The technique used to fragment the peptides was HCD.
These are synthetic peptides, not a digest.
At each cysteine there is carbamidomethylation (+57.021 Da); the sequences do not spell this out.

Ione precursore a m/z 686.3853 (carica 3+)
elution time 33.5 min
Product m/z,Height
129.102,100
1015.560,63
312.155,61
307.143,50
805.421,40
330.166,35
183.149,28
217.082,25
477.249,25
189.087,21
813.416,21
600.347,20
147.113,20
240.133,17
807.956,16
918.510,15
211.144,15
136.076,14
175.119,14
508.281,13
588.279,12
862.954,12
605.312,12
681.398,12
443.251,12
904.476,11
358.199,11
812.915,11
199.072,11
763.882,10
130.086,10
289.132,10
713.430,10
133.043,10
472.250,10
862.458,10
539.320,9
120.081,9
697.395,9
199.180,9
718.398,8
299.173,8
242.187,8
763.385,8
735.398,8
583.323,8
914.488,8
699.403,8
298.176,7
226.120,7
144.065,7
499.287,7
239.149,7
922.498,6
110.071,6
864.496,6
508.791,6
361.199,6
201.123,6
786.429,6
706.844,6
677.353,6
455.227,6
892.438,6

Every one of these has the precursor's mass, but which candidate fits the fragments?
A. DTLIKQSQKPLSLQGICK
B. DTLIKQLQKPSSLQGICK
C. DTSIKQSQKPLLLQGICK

(A)
Matched b and y ions: 17 for A, 13 for B and 6 for C.

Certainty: near certain
Peak annotations: 147.113 y1, 307.143 y2, 477.249 y4, 605.312 y5, 718.398 y6, 805.421 y7, 918.510 y8, 1015.560 y9, 508.281 y9²⁺, 807.956 y14²⁺, 864.496 y15²⁺, 217.082 b2, 330.166 b3, 443.251 b4, 699.403 b6, 786.429 b7, 914.488 b8, 129.102 y1-H2O, 130.086 y1-NH3, 289.132 y2-H2O, 588.279 y5-NH3, 735.398 y13-NH3²⁺, 199.072 b2-H2O, 312.155 b3-H2O, 681.398 b6-H2O, 189.087 a2, 183.149 internal PL-CO, 201.123 internal LS, 211.144 internal PL, 242.187 internal IK, 298.176 internal PLS, 299.173 internal LQG, 472.250 internal KQSQ, 539.320 internal PLSLQ, 133.043 imm(C(cam))